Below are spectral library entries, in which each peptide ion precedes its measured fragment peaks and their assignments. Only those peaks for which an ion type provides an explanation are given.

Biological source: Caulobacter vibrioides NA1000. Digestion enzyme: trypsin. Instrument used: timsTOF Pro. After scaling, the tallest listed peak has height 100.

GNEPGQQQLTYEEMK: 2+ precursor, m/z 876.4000
278.158  2 [y2]
284.086  2 [b3-NH3]
301.109  2 [b3]
389.180  2 [y3-H2O]
407.196  7 [y3]
536.239  7 [y4]
566.226  2 [b6-NH3]
583.250  11 [b6]
693.306  2 [b7-H2O]
699.305  8 [y5]
711.294  2 [b7]
781.856  2 [y13-H2O²⁺]
782.332  1 [y6-H2O]
800.348  9 [y6]
839.365  4 [b8]
913.430  8 [y7]
952.443  5 [b9]
1036.481  2 [b10-NH3]
1041.487  4 [y8]
1169.558  9 [y9]
1434.659  4 [y12-NH3]
1451.684  100 [y12]
1580.729  11 [y13]
1751.793  53 [precursor]
Probability: 0.99

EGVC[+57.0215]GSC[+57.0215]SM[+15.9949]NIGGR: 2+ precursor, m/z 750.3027
289.160  26 [y3]
516.290  15 [y5]
598.734  15 [y11-H2O²⁺]
663.321  12 [y6]
910.384  33 [y8]
997.412  21 [y9]
1054.440  46 [y10]
1214.470  100 [y11]
Probability: 0.99

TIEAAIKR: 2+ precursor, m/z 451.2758
272.124  1 [int. EAA]
286.186  2 [y2-NH3]
303.212  3 [y2]
344.181  3 [b3]
385.209  1 [int. IEAA]
399.269  1 [y3-NH3]
416.297  2 [y3]
470.303  1 [y4-NH3]
487.333  13 [y4]
541.343  2 [y5-NH3]
558.370  34 [y5]
669.404  8 [y6-H2O]
670.384  4 [y6-NH3]
687.413  100 [y6]
800.501  7 [y7]
901.547  4 [precursor]
Probability: 0.99